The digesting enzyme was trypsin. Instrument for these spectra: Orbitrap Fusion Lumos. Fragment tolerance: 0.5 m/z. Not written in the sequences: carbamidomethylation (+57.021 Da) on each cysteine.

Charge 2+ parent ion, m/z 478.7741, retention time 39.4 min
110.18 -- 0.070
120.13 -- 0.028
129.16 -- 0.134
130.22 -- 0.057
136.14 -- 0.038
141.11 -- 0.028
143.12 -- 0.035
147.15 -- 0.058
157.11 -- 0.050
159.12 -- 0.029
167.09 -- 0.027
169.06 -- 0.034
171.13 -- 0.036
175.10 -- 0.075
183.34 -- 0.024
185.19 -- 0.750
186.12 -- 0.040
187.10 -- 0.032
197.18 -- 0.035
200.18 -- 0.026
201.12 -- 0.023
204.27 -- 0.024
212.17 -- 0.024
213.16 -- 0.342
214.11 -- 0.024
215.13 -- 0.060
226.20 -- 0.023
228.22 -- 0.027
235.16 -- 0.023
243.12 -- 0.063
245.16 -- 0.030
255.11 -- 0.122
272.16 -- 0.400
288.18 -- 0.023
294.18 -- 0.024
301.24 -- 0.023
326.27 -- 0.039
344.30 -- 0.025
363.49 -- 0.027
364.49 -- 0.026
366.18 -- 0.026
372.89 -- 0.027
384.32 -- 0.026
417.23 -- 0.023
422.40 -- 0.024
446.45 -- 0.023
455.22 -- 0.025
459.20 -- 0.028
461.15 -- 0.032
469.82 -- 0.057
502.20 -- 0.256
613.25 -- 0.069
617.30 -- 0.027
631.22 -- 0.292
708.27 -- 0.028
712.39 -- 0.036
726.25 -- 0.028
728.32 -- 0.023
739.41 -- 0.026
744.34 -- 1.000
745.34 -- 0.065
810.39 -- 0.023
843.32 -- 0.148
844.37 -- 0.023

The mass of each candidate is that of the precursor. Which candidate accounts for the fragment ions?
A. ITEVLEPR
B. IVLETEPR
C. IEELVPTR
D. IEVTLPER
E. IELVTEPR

Choice B (IVLETEPR).

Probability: 99%
Peaks accounted for: y1 (175.10), y2 (272.16), y4 (502.20), y5 (631.22), y6 (744.34), y7 (843.32), b2 (213.16), b3 (326.27), b4 (455.22), y1-H2O (157.11), y2-NH3 (255.11), y5-H2O (613.25), a2 (185.19), y6 M+1 (745.34), y7 M+1 (844.37)